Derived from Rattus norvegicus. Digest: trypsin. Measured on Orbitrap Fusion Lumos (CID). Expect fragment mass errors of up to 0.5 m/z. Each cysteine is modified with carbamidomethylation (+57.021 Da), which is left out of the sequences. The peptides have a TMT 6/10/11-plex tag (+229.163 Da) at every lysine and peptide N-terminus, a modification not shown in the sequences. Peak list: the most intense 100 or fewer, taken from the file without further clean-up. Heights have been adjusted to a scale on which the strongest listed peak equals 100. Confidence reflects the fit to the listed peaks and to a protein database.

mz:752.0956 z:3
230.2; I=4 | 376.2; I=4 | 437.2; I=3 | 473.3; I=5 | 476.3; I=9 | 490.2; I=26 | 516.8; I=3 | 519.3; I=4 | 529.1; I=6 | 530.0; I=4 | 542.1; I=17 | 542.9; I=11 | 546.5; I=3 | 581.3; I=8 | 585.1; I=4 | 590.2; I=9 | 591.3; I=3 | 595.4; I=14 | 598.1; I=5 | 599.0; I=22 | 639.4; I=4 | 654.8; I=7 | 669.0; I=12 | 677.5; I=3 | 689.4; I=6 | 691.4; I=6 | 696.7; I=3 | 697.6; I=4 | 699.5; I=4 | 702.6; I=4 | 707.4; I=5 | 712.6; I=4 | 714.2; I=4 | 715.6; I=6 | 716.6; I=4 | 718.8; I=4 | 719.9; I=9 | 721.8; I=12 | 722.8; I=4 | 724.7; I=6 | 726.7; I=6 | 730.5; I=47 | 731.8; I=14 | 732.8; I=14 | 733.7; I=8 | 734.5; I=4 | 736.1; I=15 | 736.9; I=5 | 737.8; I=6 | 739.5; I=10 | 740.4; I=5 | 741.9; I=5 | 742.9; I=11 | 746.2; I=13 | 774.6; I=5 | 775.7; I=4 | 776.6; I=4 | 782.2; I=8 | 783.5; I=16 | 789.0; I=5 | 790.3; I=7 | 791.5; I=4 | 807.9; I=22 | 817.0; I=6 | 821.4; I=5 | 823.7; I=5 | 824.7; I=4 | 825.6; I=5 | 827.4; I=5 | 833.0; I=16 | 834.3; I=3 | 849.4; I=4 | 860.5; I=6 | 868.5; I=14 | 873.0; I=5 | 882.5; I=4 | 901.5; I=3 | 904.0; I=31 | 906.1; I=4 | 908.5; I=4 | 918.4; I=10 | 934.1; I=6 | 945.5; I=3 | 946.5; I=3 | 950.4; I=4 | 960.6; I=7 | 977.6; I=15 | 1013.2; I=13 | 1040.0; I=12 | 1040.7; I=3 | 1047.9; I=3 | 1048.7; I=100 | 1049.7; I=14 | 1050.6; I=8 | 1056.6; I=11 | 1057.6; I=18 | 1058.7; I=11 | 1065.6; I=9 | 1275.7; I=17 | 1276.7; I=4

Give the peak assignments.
[(519.3, "y4"), (590.2, "y5"), (689.4, "y6"), (790.3, "y7"), (918.4, "y8"), (1065.6, "y9"), (1275.7, "y11"), (817.0, "y12²⁺"), (934.1, "y14²⁺"), (977.6, "y15²⁺"), (490.2, "b5²⁺"), (595.4, "b7²⁺"), (669.0, "b8²⁺"), (732.8, "b9²⁺"), (783.5, "b10²⁺"), (833.0, "b11²⁺"), (868.5, "b12²⁺"), (904.0, "b13²⁺"), (960.6, "b14²⁺"), (1040.7, "b15²⁺"), (1048.7, "a6"), (746.2, "p-H2O³⁺"), (591.3, "y5+i"), (791.5, "y7+i"), (1276.7, "y11+i")]

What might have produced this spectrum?
ASFSKPLFQTVAAICR
ID confidence: 0.99